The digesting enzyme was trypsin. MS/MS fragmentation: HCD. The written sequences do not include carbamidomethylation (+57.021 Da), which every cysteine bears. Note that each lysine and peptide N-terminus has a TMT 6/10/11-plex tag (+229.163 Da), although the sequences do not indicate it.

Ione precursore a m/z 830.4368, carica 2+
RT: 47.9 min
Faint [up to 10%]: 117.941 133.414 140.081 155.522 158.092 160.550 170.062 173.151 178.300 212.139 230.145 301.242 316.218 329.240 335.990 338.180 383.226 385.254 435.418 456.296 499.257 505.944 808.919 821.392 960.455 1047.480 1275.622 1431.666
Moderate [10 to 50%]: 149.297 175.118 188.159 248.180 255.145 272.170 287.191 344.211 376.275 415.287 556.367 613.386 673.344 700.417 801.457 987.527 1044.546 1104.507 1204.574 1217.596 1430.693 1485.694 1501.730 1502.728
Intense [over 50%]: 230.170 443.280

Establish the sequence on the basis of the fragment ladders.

Given a precursor m/z of 830.4368 and a charge of 2+, the neutral mass equals 1658.859 Da.

y ions, from the C-terminus, starting at water plus a proton (19.018):
y1 175.118: +156.100 = R
y2 272.170: +97.052 = P
y3 385.254: +113.084 = L/I
y4 456.296: +71.042 = A
y6 673.344: +217.048 = a gap (could be C(+57.02) + G, in either order)
y ion 960.455: +287.111 = a gap (could be T + W, in either order)
y ion 1047.480: +87.025 = S
y ion 1104.507: +57.027 = G
y ion 1217.596: +113.089 = L/I
From the final y ion to the full peptide (MH+): 442.27 = a gap (could be G + R, or N + V, after taking off the terminal +229.16, in either order)

Reading the b ions from the N-terminus, with a proton (1.007) as the start:
b1 287.191: +286.184 = G with the terminal +229.16
b2 344.211: +57.020 = G
b3 443.280: +99.069 = V
b4 556.367: +113.087 = L/I
b5 613.386: +57.019 = G
b6 700.417: +87.031 = S
b7 801.457: +101.040 = T
b ion 987.527: +186.070 = a gap (could be W, or A + D, or E + G, in either order)
b ion 1044.546: +57.019 = G
b ion 1204.574: +160.028 = C(+57.02)
b ion 1275.622: +71.048 = A
Taking water and the last b ion from MH+ leaves 366.23 = a gap of unknown composition

So far the sequence reads GGVLGST[186.070 Da]GCALPR, with masses in place of the unread parts. Leu and Ile weigh the same, so both are written L.

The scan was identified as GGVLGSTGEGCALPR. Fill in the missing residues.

186.070 = GE (calculated 186.064)
Calculated mass 1658.861 Da; observed 1658.859 Da.

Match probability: 0.99
What each peak is: y1-NH3 at 158.092 | y1 at 175.118 | intact tag at 230.170 | y2-NH3 at 255.145 | y2 at 272.170 | b1 at 287.191 | a2 at 316.218 | b2 at 344.211 | y3 at 385.254 | a3 at 415.287 | b3 at 443.280 | y4 at 456.296 | b4 at 556.367 | b5 at 613.386 | y6 at 673.344 | b6 at 700.417 | b7 at 801.457 | y9 at 960.455 | b9 at 987.527 | b10 at 1044.546 | y10 at 1047.480 | y11 at 1104.507 | b11 at 1204.574 | y12 at 1217.596 | b12 at 1275.622